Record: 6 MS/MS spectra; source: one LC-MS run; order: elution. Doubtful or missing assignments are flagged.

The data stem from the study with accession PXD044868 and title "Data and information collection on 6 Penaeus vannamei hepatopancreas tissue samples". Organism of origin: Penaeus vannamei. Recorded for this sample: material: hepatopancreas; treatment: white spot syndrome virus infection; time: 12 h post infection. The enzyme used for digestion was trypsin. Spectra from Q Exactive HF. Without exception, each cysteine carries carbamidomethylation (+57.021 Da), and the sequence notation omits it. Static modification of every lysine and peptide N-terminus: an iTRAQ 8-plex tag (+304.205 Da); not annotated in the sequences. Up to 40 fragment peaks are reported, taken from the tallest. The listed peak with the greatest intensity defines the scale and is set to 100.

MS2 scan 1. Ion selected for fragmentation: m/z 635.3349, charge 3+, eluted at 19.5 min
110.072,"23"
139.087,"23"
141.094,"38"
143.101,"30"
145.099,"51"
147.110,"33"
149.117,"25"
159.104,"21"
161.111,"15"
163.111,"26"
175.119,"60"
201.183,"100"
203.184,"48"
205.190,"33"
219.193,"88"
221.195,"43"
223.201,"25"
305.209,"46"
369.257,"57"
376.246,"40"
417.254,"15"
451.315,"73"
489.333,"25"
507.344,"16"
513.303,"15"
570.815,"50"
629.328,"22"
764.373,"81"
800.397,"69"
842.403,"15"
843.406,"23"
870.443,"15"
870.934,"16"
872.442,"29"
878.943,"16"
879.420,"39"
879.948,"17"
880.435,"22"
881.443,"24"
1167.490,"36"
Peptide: KCQDGTCLSAR
P(correct): 65%
Runners-up: none in contention
Interpreted peaks: 175.12 is y1, 369.26 is b1++, 513.30 is b3++, 570.82 is b4++, 629.33 is prec-H2O+++, 764.37 is y7, 1167.49 is y10

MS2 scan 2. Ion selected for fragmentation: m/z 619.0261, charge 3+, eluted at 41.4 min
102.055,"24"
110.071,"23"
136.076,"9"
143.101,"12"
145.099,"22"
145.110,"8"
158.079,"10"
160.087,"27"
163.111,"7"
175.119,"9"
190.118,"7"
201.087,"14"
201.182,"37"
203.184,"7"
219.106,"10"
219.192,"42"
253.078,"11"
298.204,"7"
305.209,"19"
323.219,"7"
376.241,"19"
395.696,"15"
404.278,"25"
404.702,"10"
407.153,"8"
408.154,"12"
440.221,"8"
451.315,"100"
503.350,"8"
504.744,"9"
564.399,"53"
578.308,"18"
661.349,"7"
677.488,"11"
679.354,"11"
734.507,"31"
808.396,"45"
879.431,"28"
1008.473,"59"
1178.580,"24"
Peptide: ASDTEAELGLIK
P(correct): 99%
Runners-up: none in contention
Stretches of unproven order: A1-D3
Interpreted peaks: 102.06 is imm. E, 201.09 is EA internal, 305.21 is intact tag, 451.32 is y1, 564.40 is y2, 578.31 is b3, 661.35 is b4-H2O, 677.49 is y3, 679.35 is b4, 734.51 is y4, 808.40 is b5, 879.43 is b6, 1008.47 is b7, 1178.58 is b9

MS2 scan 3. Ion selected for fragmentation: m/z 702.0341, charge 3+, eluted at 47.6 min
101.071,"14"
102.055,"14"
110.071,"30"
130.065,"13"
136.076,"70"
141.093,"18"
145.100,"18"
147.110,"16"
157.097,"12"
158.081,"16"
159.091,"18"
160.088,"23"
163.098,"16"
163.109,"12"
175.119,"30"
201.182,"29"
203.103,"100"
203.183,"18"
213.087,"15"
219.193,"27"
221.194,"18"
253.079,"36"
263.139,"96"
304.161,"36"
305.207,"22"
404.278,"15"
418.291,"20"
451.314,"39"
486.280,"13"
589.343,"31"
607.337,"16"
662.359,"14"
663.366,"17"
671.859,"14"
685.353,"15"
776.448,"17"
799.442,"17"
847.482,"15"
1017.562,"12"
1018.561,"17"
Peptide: VSHEITLEENSGQIPF
P(correct): 75%
Runners-up: none in contention
Interpreted peaks: 101.07 is imm. Q, 102.06 is imm. E, 110.07 is imm. H, 263.14 is y2, 404.28 is b1, 486.28 is b6++, 607.34 is b8++, 671.86 is b9++

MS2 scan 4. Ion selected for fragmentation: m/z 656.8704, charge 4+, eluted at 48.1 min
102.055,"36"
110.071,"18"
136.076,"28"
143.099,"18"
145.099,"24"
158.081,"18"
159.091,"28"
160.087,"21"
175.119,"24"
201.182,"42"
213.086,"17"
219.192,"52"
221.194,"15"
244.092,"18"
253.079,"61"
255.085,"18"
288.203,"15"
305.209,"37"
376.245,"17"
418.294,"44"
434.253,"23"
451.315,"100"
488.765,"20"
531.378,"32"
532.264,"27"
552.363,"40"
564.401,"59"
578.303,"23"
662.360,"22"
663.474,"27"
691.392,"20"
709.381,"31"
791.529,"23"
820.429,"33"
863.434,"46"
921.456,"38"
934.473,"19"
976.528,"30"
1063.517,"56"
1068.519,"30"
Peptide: EVESNLVLIANQEETVKT
P(correct): 85%
Runners-up: none in contention
Stretches of unproven order: V2-E3, S4-N5, V7-V16, K17-T18
Interpreted peaks: 102.06 is y1-H2O, 305.21 is intact tag, 434.25 is b1, 552.36 is y2, 662.36 is b3, 863.43 is b5, 976.53 is b6

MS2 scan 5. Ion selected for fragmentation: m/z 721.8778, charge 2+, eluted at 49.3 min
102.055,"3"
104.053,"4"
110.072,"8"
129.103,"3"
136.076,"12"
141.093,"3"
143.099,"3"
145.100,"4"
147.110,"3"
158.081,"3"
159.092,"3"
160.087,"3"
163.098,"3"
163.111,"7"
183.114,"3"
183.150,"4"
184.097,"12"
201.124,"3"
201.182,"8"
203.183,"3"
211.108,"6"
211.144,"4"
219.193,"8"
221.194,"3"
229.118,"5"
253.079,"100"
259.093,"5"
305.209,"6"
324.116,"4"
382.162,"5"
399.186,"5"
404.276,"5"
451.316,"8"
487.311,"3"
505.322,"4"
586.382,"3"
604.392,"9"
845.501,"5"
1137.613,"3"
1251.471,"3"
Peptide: LAVEGAYEMVG
P(correct): 50%
Runners-up: none in contention
Interpreted peaks: 102.06 is imm. E, 104.05 is imm. M, 136.08 is imm. Y, 845.50 is b6, 1137.61 is b8

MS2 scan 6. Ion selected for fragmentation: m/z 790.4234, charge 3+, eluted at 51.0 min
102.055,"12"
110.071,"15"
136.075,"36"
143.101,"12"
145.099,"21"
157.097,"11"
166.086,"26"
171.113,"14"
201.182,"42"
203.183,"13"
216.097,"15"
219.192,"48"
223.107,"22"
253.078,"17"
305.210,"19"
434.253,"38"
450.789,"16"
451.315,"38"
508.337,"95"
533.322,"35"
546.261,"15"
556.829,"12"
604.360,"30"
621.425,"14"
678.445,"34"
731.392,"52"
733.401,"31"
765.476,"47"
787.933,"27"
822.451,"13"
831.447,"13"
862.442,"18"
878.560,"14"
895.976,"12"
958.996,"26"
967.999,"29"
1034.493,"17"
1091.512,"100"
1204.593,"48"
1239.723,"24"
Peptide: YKPDAYDLSESGLVGF
P(correct): 99%
Runners-up: none in contention
Stretches of unproven order: Y1-K2, P3-D4, A5-D7, S11-G12, L13-V14
Interpreted peaks: 102.06 is imm. E, 136.08 is imm. Y, 166.09 is y1, 223.11 is y2, 305.21 is intact tag, 450.79 is b2++, 556.83 is b4++, 731.39 is b7++, 787.93 is b8++, 822.45 is b9-H2O++, 831.45 is b9++, 895.98 is b10++, 959.00 is b12-H2O++, 968.00 is b12++